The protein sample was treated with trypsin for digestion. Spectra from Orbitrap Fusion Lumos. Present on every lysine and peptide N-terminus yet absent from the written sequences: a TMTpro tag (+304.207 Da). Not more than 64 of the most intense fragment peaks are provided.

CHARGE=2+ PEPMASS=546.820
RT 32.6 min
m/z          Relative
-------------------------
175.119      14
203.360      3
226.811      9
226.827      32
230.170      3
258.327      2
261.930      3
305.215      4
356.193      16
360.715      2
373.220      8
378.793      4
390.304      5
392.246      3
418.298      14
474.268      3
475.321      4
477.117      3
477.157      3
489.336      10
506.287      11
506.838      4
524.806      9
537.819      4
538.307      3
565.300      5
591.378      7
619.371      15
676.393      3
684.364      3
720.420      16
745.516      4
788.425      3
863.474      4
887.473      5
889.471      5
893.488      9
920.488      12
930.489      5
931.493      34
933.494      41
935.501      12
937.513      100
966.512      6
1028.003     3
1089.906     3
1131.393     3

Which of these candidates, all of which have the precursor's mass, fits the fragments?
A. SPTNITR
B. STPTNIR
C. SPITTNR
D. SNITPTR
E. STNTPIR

D, which is SNITPTR.

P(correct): 95%
Annotation: {"175.119": "y1", "305.215": "cleaved tag", "356.193": "y3-NH3", "373.220": "y3", "392.246": "b1", "474.268": "y4", "506.287": "b2", "537.819": "prec-H2O(2+)", "538.307": "prec-NH3(2+)", "591.378": "a3", "619.371": "b3", "684.364": "y6-NH3", "720.420": "b4"}